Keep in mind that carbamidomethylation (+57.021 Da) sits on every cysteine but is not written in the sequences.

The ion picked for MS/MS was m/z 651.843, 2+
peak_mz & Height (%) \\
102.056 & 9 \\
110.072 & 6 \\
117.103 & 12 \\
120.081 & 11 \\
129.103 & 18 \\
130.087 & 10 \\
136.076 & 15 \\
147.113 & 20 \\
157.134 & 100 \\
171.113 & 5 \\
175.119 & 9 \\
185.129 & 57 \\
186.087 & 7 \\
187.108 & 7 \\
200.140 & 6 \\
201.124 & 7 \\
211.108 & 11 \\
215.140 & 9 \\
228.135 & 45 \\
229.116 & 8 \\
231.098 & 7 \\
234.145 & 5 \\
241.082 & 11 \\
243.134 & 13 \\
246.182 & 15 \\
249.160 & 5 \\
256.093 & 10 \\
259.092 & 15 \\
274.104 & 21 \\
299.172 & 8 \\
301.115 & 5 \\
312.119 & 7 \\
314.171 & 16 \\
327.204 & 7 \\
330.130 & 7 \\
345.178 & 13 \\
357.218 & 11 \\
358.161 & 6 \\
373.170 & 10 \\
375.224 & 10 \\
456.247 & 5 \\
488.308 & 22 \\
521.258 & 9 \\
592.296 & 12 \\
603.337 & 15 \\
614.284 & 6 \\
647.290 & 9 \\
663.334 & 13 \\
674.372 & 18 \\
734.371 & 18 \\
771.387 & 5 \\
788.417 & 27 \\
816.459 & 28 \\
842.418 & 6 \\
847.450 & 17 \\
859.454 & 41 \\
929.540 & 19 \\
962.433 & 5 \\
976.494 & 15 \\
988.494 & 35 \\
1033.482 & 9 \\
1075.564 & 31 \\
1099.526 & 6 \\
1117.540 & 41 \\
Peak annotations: 102.056: Imm-E, 129.103: y1-H2O, 130.087: y1-NH3, 147.113: y1, 200.140: a2, 211.108: b2-NH3, 228.135: b2, 234.145: y2, 256.093: int DAS-H2O, 274.104: int DAS, 314.171: int ELA, 327.204: b3, 456.247: b4, 521.258: y5, 592.296: y6, 663.334: y7, 734.371: y8, 847.450: y9, 976.494: y10, 1075.564: y11
Candidate: VQVELAAATDASK (prob. 90%)
Mods: none
Share of listed intensity explained: 30%
Protein match: Endoplasmic reticulum transmembrane protein (SMACR_05764, A0A8S8ZNT9)
Residues: 72-84
Order not shown by the fragments: V1-Q2, T9-A11

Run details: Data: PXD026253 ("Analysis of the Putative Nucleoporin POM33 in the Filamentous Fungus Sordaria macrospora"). The sample originates from Sordaria macrospora. Sample conditions: material: mycelium; medium: biomalt maize medium (BMM), liquid; time: 3 days growth; extract: anti-TagRFP-T pulldown, in-gel tryptic digest. Digestion of the proteins employed trypsin. The data come from Q Exactive HF. The software merged each recognised isotope cluster into one peak at charge 1.